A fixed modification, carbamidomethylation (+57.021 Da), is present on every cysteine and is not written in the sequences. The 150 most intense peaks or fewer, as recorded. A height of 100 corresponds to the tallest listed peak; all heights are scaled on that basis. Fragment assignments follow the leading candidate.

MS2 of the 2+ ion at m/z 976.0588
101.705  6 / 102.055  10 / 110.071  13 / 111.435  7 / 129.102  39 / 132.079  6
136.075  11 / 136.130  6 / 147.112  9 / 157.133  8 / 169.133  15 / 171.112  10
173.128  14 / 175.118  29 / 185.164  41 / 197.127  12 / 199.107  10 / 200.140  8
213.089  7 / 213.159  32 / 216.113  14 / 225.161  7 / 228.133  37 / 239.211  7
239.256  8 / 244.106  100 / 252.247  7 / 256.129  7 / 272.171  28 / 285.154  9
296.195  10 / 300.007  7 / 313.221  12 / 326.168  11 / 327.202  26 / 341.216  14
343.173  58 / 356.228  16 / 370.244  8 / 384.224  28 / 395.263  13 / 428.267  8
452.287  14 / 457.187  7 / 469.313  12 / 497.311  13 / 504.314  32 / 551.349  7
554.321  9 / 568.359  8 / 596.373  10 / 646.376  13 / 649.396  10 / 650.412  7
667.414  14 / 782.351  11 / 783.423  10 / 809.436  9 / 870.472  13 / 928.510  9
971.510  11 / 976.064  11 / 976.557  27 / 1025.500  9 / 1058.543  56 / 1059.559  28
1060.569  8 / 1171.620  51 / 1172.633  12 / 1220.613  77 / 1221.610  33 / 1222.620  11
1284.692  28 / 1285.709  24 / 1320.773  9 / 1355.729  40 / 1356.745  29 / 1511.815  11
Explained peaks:
y1 147.11
y6 646.38
y7 783.42
y8 870.47
y9 971.51
y10 1058.54
y11 1171.62
y12 1284.69
y13 1355.73
y15 1511.82
b2 213.16
b4 327.20
b6 497.31
b7 596.37
b8 667.41
y1-H2O 129.10
b8-H2O 649.40
a2 185.16
a6 469.31
prec++ 976.06
int LGG 228.13
int GGLG 285.15
int LGGL 341.22
immonium H 110.07
y11 M+1 1172.63
Peptide matches: {"VLGGLGVAIISTSHGLLTDK": "almost certain"}
PTMs: none | Chemical formula: C87H151N23O27 | Calculated mass: 1950.1150 Da | Error: -6.1 ppm | Explained intensity: 38% | Backbone bonds with an ion: 13 of 19 | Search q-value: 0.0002 | Order not shown by the fragments: V1-L2, G15-D19

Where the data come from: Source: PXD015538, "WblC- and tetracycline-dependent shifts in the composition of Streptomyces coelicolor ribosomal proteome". The sample was obtained from Streptomyces coelicolor A3(2). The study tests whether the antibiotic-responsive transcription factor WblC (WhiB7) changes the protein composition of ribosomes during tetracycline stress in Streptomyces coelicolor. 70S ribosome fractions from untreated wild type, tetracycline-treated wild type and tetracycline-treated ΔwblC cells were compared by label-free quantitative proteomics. Sample conditions: strain: A3(2); material: 70S ribosome fraction; genotype: wild type; treatment: untreated. Digestion: trypsin. Data were collected with HCD fragmentation on Q Exactive.